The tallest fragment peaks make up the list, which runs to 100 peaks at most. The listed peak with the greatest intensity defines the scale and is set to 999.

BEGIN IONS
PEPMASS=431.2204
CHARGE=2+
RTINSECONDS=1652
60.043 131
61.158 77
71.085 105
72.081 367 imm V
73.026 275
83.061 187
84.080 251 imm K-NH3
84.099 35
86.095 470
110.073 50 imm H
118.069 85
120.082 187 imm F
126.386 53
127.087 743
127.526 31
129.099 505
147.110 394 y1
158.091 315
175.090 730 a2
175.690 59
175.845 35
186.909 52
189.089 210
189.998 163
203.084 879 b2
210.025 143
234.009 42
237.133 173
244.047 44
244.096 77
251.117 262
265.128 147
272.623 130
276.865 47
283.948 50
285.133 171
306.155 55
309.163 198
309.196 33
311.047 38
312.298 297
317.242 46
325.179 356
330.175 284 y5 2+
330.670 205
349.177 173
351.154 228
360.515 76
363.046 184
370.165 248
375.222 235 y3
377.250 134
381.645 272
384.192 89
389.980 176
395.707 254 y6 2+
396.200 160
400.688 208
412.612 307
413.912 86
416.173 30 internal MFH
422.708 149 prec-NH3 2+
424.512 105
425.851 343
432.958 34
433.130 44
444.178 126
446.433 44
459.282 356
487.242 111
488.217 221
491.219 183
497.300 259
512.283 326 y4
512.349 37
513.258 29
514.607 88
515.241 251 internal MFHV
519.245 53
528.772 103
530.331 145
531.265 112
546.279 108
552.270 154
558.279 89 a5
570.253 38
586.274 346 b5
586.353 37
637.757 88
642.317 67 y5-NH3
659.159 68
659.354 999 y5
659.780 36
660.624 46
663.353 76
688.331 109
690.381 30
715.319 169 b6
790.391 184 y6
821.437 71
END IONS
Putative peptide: AMFHVEK (near certain, 99%)
PTMs: none
Chemical formula: C39H60N10O10S
Precursor error: +5.6 ppm
Share of listed intensity explained: 35%
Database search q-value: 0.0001
Source protein: Signal peptidase (sec11, I3R0I7)
Position in protein: 139-145
Neutral mass: 860.426 Da
Order not shown by the fragments: none

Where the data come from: Source organism: Haloferax mediterranei ATCC 33500. The sample: strain: R-4 (ATCC 33500); material: membrane fraction (detergent micelles); genotype: wild type; treatment: anaerobic with 50 mM nitrate (denitrifying); time: 6 days anaerobic incubation; medium: 20% salt water with 0.5% yeast extract; extract: Triton X-100 solubilised membrane proteins; method: reversed-phase peptide LC, positive ESI QTOF, Auto MS/MS. Digestion protease: trypsin. The fragmentation method was CID.